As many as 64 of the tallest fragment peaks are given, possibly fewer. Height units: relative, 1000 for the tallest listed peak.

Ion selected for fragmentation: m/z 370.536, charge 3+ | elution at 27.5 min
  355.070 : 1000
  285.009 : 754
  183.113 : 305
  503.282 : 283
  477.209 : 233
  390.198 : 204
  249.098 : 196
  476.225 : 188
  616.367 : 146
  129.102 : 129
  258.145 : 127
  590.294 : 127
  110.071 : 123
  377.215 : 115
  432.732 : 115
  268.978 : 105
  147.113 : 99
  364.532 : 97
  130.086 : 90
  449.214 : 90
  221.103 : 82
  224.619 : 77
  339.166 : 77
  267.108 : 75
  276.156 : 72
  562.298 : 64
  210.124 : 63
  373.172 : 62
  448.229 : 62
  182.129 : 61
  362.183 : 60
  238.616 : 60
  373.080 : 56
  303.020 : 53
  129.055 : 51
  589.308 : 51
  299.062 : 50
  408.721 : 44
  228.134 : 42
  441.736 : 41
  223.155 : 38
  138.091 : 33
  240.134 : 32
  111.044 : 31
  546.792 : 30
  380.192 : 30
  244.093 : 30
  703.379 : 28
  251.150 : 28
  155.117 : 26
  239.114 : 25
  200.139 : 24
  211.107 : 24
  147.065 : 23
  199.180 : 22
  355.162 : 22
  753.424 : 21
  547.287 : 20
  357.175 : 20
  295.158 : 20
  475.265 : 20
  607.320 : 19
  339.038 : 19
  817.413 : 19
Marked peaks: {"y1": 147.11, "y2": 276.16, "y3": 390.20, "y4": 503.28, "y5": 616.37, "y6": 753.42, "y6^2": 377.22, "y7^2": 441.74, "b2": 228.13, "b3": 357.18, "b5": 607.32, "y1-H2O": 129.10, "y1-NH3": 130.09, "y2-H2O": 258.15, "y3-NH3": 373.17, "y7-H2O^2": 432.73, "b2-H2O": 210.12, "b2-NH3": 211.11, "b3-H2O": 339.17, "b4-H2O": 476.23, "b4-NH3": 477.21, "b4-H2O^2": 238.62, "b5-H2O": 589.31, "b5-NH3": 590.29, "b5-H2O^2": 295.16, "b6-NH3": 703.38, "b7-NH3": 817.41, "b7-H2O^2": 408.72, "a2": 200.14, "prec-H2O^3": 364.53, "internal HI-CO": 223.16, "internal EH-CO": 239.11, "internal NE": 244.09, "internal EH-H2O": 249.10, "internal HI": 251.15, "internal EH": 267.11, "internal EHI-H2O": 362.18, "internal EHI": 380.19, "imm(H)": 110.07}
Top candidate: QVEHILNEK
Probability: 99%
Alternatives: n/a
PTMs: none
Matched intensity: 51%
Bond coverage: 7 of 8
Protein: cAMP-dependent protein kinase catalytic subunit gamma (PRKACG, P22612)
Location: 85-93
Neutral mass: 1108.586 Da
Stretches of unproven order: Q1-V2

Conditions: Sample origin: Homo sapiens. Proteins were cut into peptides with trypsin. Fragmentation method: HCD.